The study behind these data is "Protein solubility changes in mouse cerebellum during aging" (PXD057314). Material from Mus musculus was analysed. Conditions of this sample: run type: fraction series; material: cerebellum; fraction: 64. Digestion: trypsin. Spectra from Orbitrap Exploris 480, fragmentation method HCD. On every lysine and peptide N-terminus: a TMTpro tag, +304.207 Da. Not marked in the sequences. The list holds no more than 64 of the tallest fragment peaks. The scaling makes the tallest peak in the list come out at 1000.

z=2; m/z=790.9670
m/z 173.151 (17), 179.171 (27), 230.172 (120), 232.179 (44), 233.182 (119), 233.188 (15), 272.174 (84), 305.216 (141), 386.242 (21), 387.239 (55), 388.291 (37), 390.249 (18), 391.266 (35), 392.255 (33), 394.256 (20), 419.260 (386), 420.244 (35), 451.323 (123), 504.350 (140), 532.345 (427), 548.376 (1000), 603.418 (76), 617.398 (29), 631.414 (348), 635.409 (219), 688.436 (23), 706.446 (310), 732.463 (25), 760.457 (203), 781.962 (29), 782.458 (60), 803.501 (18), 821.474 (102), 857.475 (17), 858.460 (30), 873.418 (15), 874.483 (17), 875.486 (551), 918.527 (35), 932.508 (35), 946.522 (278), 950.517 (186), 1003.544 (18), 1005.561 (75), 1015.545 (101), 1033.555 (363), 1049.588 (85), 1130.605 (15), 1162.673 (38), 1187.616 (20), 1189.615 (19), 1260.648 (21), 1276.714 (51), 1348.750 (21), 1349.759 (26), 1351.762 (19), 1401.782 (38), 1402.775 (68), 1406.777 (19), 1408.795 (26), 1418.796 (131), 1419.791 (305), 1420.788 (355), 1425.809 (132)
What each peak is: 305.22 [cleaved tag], 391.27 [a1], 419.26 [b1], 451.32 [y1], 504.35 [a2], 532.35 [b2], 548.38 [y2], 603.42 [a3], 617.40 [y3-H2O], 631.41 [b3], 635.41 [y3], 688.44 [y4-H2O], 706.45 [y4], 732.46 [a4], 760.46 [b4], 781.96 [prec-H2O^2], 782.46 [prec-NH3^2], 821.47 [y5], 857.48 [b5-H2O], 858.46 [b5-NH3], 875.49 [b5], 918.53 [a6], 932.51 [y6-H2O], 946.52 [b6], 950.52 [y6], 1005.56 [a7], 1015.55 [b7-H2O], 1033.56 [b7], 1049.59 [y7], 1130.61 [b8], 1162.67 [y8]
Best hit: NLVEDASPK (0.99)
PTMs: only the fixed ones
Molecular formula: C57[13C]14H119N13[15N]4O22
Monoisotopic mass: 1579.9067 Da
Share of listed intensity explained: 74%
Bond coverage: 8 of 8
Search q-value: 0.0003
Organism: Mus musculus